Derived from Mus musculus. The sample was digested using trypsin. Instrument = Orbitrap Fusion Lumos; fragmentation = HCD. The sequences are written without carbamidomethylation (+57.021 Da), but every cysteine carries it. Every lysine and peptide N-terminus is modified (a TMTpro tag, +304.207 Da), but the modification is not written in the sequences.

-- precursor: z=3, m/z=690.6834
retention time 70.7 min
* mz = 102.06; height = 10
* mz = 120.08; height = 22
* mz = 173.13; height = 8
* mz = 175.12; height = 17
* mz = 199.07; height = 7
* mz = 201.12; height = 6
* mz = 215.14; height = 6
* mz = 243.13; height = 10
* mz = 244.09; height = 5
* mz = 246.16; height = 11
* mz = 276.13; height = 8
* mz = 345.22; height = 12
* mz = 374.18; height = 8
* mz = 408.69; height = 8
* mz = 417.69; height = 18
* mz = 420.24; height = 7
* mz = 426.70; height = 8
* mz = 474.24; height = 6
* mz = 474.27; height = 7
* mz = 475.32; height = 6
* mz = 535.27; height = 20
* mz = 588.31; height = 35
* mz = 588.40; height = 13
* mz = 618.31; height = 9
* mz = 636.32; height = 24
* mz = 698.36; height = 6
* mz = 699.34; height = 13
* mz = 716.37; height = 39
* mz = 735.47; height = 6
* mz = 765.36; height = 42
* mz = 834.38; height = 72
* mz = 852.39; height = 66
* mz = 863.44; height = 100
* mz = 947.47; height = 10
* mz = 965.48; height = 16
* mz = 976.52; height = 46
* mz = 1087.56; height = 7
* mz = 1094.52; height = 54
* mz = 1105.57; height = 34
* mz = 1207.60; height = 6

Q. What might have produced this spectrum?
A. {"DDTESLEIFQNEVAR": 0.99}

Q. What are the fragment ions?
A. 102.06 imm E, 120.08 imm F, 173.13 int(SL-CO), 175.12 y1, 201.12 int(SL), 215.14 int(LE-CO), 243.13 int(LE), 244.09 int(NE), 246.16 y2, 276.13 int(FQ), 345.22 y3, 420.24 b1, 474.27 y4, 535.27 b2, 588.31 y5, 618.31 b3-H2O, 636.32 b3, 698.36 y6-H2O, 699.34 y6-NH3, 716.37 y6, 765.36 b4, 834.38 b5-H2O, 852.39 b5, 863.44 y7, 947.47 b6-H2O, 965.48 b6, 976.52 y8, 1087.56 y9-H2O, 1094.52 b7, 1105.57 y9, 1207.60 b8

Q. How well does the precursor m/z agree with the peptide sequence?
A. The calculated value is m/z 690.6819, and the resulting error is +2.2 ppm.

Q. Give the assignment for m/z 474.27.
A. For m/z 474.27, the assignment is y4: the last 4 residues (EVAR), charge 1+.

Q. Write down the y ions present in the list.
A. y1, y2, y3, y4, y5, y6, y7, y8 and y9.

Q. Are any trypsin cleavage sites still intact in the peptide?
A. None were missed.